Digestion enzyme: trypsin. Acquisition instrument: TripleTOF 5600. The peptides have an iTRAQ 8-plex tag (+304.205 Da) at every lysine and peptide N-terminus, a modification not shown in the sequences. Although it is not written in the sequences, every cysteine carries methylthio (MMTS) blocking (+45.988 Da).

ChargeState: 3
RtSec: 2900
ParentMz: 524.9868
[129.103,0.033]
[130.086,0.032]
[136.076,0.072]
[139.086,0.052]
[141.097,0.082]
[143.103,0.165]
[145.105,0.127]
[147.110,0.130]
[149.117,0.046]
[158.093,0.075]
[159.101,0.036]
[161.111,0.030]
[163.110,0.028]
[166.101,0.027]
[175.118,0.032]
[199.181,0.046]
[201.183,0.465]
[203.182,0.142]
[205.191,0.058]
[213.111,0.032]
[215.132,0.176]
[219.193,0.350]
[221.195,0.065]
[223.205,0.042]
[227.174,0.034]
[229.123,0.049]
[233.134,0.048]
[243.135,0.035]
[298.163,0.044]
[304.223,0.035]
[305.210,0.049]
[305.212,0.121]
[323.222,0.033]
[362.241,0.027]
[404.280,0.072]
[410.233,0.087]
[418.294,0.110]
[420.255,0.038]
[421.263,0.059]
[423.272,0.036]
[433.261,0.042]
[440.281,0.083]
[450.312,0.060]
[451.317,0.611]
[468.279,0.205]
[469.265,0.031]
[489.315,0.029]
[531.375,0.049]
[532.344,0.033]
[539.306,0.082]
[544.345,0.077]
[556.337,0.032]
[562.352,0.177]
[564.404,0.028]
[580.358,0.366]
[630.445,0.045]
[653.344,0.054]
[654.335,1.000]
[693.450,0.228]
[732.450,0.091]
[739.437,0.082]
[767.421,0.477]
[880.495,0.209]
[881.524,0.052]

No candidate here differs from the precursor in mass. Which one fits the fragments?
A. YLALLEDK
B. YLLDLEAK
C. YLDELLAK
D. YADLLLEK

Answer D: YADLLLEK.

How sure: confident
Peak labels: 451.317 (y(1)+) | 580.358 (y(2)+) | 693.450 (y(3)+) | 468.279 (b(1)+) | 539.306 (b(2)+) | 654.335 (b(3)+) | 767.421 (b(4)+) | 880.495 (b(5)+) | 562.352 (y(2)-H2O+) | 544.345 (y(7)-H2O++) | 440.281 (a(1)+) | 199.181 (internal-LL-CO) | 227.174 (internal-LL) | 243.135 (internal-LE) | 136.076 (imm. Y) | 305.212 (intact tag)